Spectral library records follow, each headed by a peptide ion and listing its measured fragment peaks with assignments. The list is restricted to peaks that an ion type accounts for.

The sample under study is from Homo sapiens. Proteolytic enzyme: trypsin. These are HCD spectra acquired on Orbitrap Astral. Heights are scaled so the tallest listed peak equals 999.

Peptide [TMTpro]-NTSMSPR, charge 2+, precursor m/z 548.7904
1. 255.145/999 y2-NH3
2. 607.337/731 b3
3. 175.119/665 y1
4. 825.412/445 b5
5. 342.180/380 y3-NH3
6. 589.325/306 b3-H2O
7. 272.172/291 y2
8. 738.376/289 b4
9. 520.304/240 b2
10. 577.275/230 y5
11. 112.086/187 imm(R-NH3)
12. 797.409/162 a5
13. 678.324/161 y6
14. 419.254/160 b1
15. 157.108/148 y1-H2O
16. 359.206/142 y3
17. 807.396/136 b5-H2O
18. 710.385/130 a4
Certainty: high, 99%

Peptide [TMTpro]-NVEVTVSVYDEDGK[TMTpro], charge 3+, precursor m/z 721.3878
1. 647.366/999 b3
2. 623.366/551 y3
3. 746.438/488 b4
4. 1015.570/475 b7-H2O
5. 508.342/462 y2
6. 136.075/334 imm(Y)
7. 829.473/325 b5-H2O
8. 518.324/292 b2
9. 867.432/290 y5
10. 1030.501/260 y6
11. 419.258/227 b1
12. 734.395/190 y4-H2O
13. 451.317/188 y1
14. 847.486/171 b5
15. 752.411/137 y4
16. 1114.636/125 b8-H2O
17. 849.424/94 y5-H2O
18. 279.098/85 YD internal
Certainty: high, 99%

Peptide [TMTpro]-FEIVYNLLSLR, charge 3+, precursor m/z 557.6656
1. 581.325/999 b2
2. 136.076/502 imm(Y)
3. 694.411/489 b3
4. 878.510/315 y7
5. 793.479/222 b4
6. 201.123/186 LS internal
7. 715.441/183 y6
8. 158.092/151 y1-NH3
9. 488.319/148 y4
10. 375.234/135 y3
11. 601.405/129 y5
12. 666.412/128 a3
13. 452.281/113 b1
14. 698.415/86 y6-NH3
15. 120.081/84 imm(F)
16. 175.118/72 y1
17. 305.214/57 intact tag
18. 553.329/45 a2
19. 173.129/43 LS-CO internal
20. 470.308/41 y4-H2O
21. 424.285/40 a1
22. 288.204/37 y2
23. 391.198/24 YNL internal
Certainty: high, 99%

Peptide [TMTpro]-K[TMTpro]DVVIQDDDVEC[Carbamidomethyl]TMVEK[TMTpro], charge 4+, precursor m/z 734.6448
1. 818.952/999 b9 2+
2. 580.362/461 y2
3. 525.845/317 b4 2+
4. 582.383/312 b5 2+
5. 679.430/282 y3
6. 451.322/276 y1
7. 933.011/215 b11 2+
8. 868.493/158 b10 2+
9. 810.469/147 y4
10. 761.441/128 b8 2+
11. 426.776/127 b2 2+
12. 476.307/126 b3 2+
13. 646.414/126 b6 2+
14. 703.930/88 b7 2+
15. 305.217/70 intact tag
16. 340.217/50 y3 2+
17. 911.519/48 y5
18. 562.352/43 y2-H2O
19. 1163.776/32 b5
20. 474.148/30 QDDD internal
21. 242.150/30 IQ internal
22. 391.128/29 EC[Carbamidomethyl]T internal
Certainty: high, 99%